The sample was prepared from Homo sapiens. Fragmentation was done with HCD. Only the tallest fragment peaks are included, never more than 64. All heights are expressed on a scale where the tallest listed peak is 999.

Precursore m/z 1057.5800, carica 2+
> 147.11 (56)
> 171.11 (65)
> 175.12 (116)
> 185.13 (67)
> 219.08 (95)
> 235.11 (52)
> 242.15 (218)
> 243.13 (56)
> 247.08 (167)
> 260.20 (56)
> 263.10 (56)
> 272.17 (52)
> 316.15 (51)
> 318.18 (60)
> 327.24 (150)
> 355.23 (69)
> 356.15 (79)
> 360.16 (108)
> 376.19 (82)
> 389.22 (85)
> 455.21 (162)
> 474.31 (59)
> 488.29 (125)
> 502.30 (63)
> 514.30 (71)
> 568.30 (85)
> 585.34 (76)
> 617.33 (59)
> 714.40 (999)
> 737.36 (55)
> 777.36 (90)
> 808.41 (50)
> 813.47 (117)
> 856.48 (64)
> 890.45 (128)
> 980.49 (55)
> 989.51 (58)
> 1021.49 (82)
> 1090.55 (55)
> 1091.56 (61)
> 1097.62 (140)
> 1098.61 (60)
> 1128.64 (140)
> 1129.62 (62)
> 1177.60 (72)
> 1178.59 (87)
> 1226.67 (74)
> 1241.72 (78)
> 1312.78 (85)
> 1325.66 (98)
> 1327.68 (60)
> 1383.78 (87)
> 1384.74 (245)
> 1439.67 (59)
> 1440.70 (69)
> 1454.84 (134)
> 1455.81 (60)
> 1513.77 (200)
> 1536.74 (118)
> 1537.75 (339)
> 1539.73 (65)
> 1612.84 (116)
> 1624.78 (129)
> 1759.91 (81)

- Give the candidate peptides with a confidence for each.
  * LAGIFVEGTEGNLVPEEVIK (confident)

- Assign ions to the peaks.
  - 147.11: y1
- 185.13: b2
- 242.15: b3
- 260.20: y2
- 318.18: internal-GIF
- 327.24: a4
- 355.23: b4
- 356.15: internal-PEE
- 389.22: internal-AGIF
- 455.21: internal-VPEE
- 474.31: a5
- 502.30: b5
- 568.30: internal-PEEVI
- 714.40: y6
- 813.47: y7
- 1097.62: y10
- 1226.67: y11
- 1384.74: y13
- 1513.77: y14
- 1612.84: y15
- 1759.91: y16
Another precursor seems to contribute: DMLESPDFSTVLNTC(cam)LNR/2 at m/z 1056.49, with y1 175.12, b2 247.08, b3 360.16, y7 890.45, y8 989.51, y10 1177.60, y13 1536.74